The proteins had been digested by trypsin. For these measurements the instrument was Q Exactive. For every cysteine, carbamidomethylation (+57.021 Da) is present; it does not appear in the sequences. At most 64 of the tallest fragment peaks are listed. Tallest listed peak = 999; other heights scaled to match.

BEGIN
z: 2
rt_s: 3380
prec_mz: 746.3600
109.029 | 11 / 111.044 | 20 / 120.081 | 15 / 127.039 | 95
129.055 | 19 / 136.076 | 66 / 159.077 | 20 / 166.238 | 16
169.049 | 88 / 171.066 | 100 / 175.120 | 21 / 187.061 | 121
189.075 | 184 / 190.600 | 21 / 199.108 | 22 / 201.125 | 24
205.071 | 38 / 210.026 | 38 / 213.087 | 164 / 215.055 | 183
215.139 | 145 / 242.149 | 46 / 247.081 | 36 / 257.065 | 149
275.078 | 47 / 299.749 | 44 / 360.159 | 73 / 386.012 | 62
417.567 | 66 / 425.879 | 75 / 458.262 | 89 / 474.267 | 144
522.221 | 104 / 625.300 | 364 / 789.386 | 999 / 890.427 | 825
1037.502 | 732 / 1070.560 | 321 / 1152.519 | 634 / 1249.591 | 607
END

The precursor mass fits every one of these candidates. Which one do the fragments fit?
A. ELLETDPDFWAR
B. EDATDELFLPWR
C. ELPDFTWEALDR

It is C, ELPDFTWEALDR.

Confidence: secure, 99%
Ions assigned: y_1 (175.120); y_4 (474.267); y_6 (789.386); y_7 (890.427); y_8 (1037.502); y_9 (1152.519); y_10 (1249.591); y_10^2+ (625.300); a_2 (215.139); PD internal (213.087); F immonium (120.081)